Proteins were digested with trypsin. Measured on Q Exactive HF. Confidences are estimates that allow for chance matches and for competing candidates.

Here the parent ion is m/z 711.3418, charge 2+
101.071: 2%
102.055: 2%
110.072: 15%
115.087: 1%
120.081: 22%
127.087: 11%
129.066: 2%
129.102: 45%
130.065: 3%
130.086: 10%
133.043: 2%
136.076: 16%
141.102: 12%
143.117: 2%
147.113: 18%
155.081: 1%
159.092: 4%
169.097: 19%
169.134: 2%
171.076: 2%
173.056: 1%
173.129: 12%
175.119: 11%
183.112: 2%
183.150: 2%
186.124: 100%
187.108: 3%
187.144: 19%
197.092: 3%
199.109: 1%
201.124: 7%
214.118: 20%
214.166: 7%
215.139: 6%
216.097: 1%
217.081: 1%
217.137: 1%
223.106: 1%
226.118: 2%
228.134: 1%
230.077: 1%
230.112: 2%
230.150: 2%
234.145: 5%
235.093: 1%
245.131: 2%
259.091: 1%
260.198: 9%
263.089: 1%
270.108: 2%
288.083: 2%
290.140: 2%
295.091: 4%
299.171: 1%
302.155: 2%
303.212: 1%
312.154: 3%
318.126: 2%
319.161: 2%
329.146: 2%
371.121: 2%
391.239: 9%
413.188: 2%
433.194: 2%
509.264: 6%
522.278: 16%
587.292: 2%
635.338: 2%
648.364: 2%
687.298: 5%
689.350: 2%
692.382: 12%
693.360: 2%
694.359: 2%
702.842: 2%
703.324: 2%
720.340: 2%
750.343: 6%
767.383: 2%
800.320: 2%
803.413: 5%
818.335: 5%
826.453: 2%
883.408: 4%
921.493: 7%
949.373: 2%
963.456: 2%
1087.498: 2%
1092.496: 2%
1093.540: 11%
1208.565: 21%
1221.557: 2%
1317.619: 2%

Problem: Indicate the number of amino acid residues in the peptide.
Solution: Peptide length = 13 residues.

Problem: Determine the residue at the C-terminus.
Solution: Lysine (K).

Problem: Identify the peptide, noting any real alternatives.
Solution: NVDGDTQGIMMIK
Chance of being right: 99%
Alternative assignments: none

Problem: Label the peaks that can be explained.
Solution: 147.113 -> y1, 260.198 -> y2, 391.239 -> y3, 522.278 -> y4, 692.382 -> y6, 921.493 -> y8, 1093.540 -> y10, 1208.565 -> y11, 214.118 -> b2, 329.146 -> b3, 129.102 -> y1-H2O, 130.086 -> y1-NH3, 803.413 -> y7-NH3, 197.092 -> b2-NH3, 186.124 -> a2, 173.056 -> internal DG, 217.081 -> internal DT, 217.137 -> internal IM-CO, 230.112 -> internal TQ, 235.093 -> internal MM-CO, 245.131 -> internal IM, 263.089 -> internal MM, 288.083 -> internal DGD, 299.171 -> internal QGI, 302.155 -> internal GIM, 433.194 -> internal GIMM, 101.071 -> immonium Q

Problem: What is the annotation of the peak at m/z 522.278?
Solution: The ion y4 gives the peak at m/z 522.278; it corresponds to the last 4 residues (MMIK), charge 1+.